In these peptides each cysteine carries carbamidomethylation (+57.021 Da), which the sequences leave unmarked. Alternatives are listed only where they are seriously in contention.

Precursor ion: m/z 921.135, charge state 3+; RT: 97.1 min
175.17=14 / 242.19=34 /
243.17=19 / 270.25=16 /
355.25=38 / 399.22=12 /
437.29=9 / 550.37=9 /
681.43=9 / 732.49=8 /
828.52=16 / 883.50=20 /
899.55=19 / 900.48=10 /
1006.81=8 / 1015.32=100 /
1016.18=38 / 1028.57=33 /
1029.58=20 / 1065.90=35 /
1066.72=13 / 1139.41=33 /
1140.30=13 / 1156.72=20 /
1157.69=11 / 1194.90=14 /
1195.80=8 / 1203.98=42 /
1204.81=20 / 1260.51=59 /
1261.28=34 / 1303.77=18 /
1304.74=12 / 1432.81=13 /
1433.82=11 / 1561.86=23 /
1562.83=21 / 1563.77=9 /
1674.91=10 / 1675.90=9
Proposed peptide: IKIEFTPEQ(+0.98)IEEFKEAFMLFDR [0.90]
Theoretical neutral mass: 2760.3721 Da; Share of listed intensity explained: 77%; Organism: Homo sapiens; Neutral mass: 2760.383 Da
Assigned peaks:
175.17=14 <y1> / 242.19=34 <b2> /
243.17=19 <n/a> / 270.25=16 <n/a> /
355.25=38 <b3> / 399.22=12 <n/a> /
437.29=9 <y3> / 550.37=9 <y4> /
681.43=9 <y5> / 732.49=8 <b6> /
828.52=16 <y6> / 883.50=20 <y21 3+> /
899.55=19 <y7> / 900.48=10 <y7 iso1> /
1006.81=8 <y16-H2O 2+> / 1015.32=100 <y16 2+> /
1016.18=38 <n/a> / 1028.57=33 <y8> /
1029.58=20 <y8 iso1> / 1065.90=35 <y17 2+> /
1066.72=13 <n/a> / 1139.41=33 <y18 2+> /
1140.30=13 <n/a> / 1156.72=20 <y9> /
1157.69=11 <y9 iso1> / 1194.90=14 <n/a> /
1195.80=8 <n/a> / 1203.98=42 <y19 2+> /
1204.81=20 <n/a> / 1260.51=59 <y20 2+> /
1261.28=34 <n/a> / 1303.77=18 <y10> /
1304.74=12 <y10 iso1> / 1432.81=13 <y11> /
1433.82=11 <y11 iso1> / 1561.86=23 <y12> /
1562.83=21 <y12 iso1> / 1563.77=9 <n/a> /
1674.91=10 <y13> / 1675.90=9 <y13 iso1>

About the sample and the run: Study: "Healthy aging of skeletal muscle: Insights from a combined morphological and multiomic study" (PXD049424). Organism of origin: Homo sapiens. Proteins were proteolysed with trypsin. Instrument used: Orbitrap Fusion Lumos. Fragmentation used: HCD. Expect fragment mass errors of up to 0.5 m/z.